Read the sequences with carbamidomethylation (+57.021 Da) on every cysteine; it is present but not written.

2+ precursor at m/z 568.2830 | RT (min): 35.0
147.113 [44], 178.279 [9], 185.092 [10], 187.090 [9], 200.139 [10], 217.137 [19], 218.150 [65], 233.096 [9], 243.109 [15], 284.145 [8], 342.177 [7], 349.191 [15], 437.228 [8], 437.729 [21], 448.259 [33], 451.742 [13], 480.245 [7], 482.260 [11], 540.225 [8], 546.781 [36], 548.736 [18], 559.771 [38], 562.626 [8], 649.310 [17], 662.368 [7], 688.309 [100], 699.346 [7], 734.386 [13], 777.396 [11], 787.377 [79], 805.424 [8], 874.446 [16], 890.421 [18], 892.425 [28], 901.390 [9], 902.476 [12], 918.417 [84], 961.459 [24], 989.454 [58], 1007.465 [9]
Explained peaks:
147.113: y1 +K
218.150: y2 +A
349.191: y3 +M
448.259: y4 +V
482.260: y8++
688.309: b5
787.377: b6 +V
918.417: b7 +M
989.454: b8 +A
200.139: y2-H2O
901.390: b7-NH3
890.421: a7
961.459: a8
559.771: parent-NH3++
Call: [Carbamyl]-ERLMDVMAK
Estimated confidence: very low, 35%
Other candidates: none in contention

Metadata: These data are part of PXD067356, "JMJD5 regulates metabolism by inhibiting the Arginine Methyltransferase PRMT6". Organisms in this study: Homo sapiens and Mus musculus. Sample details: genotype: JMJD5 catalytically dead mutant. Proteins were cut into peptides with trypsin. Fragmentation by HCD; spectra measured on Orbitrap Fusion Lumos.